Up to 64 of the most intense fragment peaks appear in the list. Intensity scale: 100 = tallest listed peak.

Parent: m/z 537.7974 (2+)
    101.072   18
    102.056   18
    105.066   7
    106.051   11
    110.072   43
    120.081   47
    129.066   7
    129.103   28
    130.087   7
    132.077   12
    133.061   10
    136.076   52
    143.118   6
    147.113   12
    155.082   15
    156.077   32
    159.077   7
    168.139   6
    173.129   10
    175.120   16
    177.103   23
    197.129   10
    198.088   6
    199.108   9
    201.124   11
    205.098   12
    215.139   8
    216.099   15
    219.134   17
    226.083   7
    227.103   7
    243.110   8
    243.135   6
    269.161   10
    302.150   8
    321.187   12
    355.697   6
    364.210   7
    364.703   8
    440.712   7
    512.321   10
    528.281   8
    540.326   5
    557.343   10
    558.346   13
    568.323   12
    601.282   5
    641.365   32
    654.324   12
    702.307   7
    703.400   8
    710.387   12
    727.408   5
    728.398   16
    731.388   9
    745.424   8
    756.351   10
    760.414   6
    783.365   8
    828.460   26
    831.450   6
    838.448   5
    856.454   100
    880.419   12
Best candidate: IRELESQIS (0.98)
Elemental formula: C45H79N13O17
Monoisotopic mass: 1073.5717 Da
Matched intensity: 34%
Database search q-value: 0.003
Source protein: Myosin-9 (MYH9, P35579)
Taxon: Homo sapiens
Specificity: one end was not made by the enzyme
Residues whose order the peaks leave open: I1-L4
Fragment matches:
b7+	856.454
b5+	641.365
a7+	828.460
Imm-E	102.056
Imm-Q	101.072
y2+	219.134
b6+	728.398
b6-H2O+	710.387
b5++	321.187
y1+	106.051
y2-H2O+	201.124
b4+	512.321
RELE internal	528.281
b6++	364.703
b6-H2O++	355.697
b7-H2O+	838.448

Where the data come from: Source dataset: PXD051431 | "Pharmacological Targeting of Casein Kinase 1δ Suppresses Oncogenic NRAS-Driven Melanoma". The biological source of the sample is Homo sapiens. Sample details: strain: SK-MEL-103; material: cells; treatment: bait: FLAG-S-NRAS Q61R; extract: tandem affinity purification (anti-FLAG then S-protein). The peptides come from proteins digested with trypsin. Setup: Q Exactive, HCD.